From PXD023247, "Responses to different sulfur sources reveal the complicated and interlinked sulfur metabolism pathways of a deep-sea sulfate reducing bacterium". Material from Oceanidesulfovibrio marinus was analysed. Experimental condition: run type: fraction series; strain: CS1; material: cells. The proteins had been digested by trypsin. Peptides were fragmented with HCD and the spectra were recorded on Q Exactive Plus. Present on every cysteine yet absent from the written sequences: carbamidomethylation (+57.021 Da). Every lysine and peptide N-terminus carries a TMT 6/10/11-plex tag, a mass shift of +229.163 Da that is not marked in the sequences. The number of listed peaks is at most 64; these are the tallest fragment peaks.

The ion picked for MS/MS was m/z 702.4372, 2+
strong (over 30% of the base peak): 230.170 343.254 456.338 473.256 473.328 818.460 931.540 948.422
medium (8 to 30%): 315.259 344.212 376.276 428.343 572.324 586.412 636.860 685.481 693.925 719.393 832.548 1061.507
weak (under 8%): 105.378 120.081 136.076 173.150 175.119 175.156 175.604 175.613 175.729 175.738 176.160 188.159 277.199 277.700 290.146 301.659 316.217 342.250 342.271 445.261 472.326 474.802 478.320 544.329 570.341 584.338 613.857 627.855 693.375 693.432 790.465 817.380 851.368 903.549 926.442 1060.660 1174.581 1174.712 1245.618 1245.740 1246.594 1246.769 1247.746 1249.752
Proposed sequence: NEVFVLPK - very strong, 99%
PTMs: only the fixed ones
Formula: C61[13C]8H112N12[15N]2O16
Theoretical neutral mass: 1402.8590 Da
Explained intensity: 57%
Cleavages seen: 7 of 7
From protein: Adenosylhomocysteinase (ahcY, A0A6P1ZNC1)
Observed mass: 1402.860 Da
Fragment assignments: y2 473.328; intact tag 230.170; b2 473.256; b5 818.460; b6 931.540; b3 572.324; b4 719.393; y3 586.412; y5 832.548; y1 376.276; b1 344.212; p-NH3^2 693.925; y4 685.481; a2 445.261; p-H2O^2 693.432; imm F 120.081; a3 544.329; a5 790.465; a1 316.217; y7 1060.660; a6 903.549